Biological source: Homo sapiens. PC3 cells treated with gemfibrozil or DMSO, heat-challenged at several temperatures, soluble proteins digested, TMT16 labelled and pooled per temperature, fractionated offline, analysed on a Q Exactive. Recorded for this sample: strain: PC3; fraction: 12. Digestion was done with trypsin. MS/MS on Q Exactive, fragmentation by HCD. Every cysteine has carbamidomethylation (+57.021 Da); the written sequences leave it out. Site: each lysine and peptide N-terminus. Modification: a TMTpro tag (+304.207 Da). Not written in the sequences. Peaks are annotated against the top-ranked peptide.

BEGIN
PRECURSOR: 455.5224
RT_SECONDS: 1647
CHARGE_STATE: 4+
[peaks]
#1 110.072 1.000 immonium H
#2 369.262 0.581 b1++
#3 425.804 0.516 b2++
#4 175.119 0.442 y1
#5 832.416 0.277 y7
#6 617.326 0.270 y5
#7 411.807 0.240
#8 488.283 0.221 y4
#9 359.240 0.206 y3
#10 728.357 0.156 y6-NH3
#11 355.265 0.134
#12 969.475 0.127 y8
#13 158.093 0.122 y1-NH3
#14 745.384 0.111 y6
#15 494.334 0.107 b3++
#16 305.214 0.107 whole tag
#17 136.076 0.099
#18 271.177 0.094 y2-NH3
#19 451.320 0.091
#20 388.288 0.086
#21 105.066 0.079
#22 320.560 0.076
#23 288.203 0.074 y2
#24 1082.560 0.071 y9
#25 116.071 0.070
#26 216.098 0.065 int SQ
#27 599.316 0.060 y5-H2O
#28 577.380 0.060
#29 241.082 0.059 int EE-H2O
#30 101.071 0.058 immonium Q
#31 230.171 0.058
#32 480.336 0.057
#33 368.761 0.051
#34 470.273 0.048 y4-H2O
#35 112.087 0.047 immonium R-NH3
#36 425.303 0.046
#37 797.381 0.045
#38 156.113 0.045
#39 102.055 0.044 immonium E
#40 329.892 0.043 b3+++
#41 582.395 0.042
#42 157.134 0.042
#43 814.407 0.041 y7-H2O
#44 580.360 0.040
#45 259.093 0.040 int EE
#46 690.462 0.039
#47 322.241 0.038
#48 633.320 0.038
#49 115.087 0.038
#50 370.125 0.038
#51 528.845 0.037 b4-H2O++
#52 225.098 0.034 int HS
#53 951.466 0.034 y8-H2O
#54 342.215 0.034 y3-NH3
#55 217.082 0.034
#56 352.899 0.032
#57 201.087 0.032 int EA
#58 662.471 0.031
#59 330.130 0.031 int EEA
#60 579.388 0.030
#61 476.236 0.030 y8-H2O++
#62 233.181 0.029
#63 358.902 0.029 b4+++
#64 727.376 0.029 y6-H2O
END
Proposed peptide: KIHSQEEALR (secure, 99%)
Formula: C67[13C]14H137N19[15N]4O23
Matched intensity: 76%
Source protein: Pyridoxal kinase (PDXK, O00764)
Residues: 161-170
Measured neutral mass: 1818.060 Da